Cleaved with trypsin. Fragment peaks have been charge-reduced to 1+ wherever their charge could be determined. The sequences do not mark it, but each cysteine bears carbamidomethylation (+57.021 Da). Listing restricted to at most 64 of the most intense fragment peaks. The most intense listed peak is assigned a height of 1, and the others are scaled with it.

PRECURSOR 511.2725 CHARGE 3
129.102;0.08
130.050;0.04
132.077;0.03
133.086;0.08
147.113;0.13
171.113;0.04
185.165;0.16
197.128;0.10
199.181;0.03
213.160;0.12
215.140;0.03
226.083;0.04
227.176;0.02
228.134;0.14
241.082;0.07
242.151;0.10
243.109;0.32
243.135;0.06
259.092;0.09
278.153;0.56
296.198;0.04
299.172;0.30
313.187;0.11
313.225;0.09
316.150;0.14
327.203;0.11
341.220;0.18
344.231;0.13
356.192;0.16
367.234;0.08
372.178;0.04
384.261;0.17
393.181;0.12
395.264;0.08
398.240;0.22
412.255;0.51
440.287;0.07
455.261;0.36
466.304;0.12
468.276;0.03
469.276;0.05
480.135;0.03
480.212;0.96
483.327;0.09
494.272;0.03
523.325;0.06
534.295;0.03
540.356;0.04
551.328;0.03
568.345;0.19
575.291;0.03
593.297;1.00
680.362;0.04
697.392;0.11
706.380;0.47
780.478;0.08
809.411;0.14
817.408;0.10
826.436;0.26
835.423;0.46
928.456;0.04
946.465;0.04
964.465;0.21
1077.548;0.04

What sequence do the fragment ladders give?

Since the precursor at m/z 511.2725 has charge 3+, its neutral mass is 1530.796 Da.

y ladder from the C-terminus, baseline water + proton = 19.018:
y1 147.113: +128.095 = K
y2 278.153: +131.040 = M
y3 393.181: +115.028 = D
y4 480.212: +87.031 = S
y5 593.297: +113.085 = L/I
y6 706.380: +113.083 = L/I
y7 835.423: +129.043 = E
y8 964.465: +129.042 = E
y9 1077.548: +113.083 = L/I
Delta mass, final y ion to intact peptide (MH+): 454.25 = an unread stretch

b ladder as read from the N-terminus, with a proton (1.007) as the base:
b2 213.160: +212.153 = a gap that could be L/I + V
b3 327.203: +114.043 = N
b4 455.261: +128.058 = Q
b5 568.345: +113.084 = L/I
b6 697.392: +129.047 = E
b7 826.436: +129.044 = E

The steps fix [gap 212.153]NQLEELLSDMK, where a mass stands for residues that they leave open. Any L could be I.

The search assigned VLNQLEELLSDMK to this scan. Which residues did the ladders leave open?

212.153: VL, 212.152 by calculation
The peptide's calculated mass is 1530.796 Da.

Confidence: 99%
Ions assigned:
y5	593.297
y4	480.212
y2	278.153
y6	706.380
y7	835.423
b4	455.261
NQ internal	243.109
b7	826.436
y8	964.465
b5	568.345
a2	185.165
LNQ internal	356.192
LSD internal	316.150
LN internal	228.134
b7-NH3	809.411
y1	147.113
b2	213.160
y3	393.181
b6	697.392
b3	327.203
y7-H2O	817.408
QL internal	242.151
EE internal	259.092
y1-H2O	129.102
EE-H2O internal	241.082
LE internal	243.135
LNQL internal	469.276
LEE internal	372.178
b6-NH3	680.362
y9	1077.548
LL-CO internal	199.181
LE-CO internal	215.140
y5-H2O	575.291
LL internal	227.176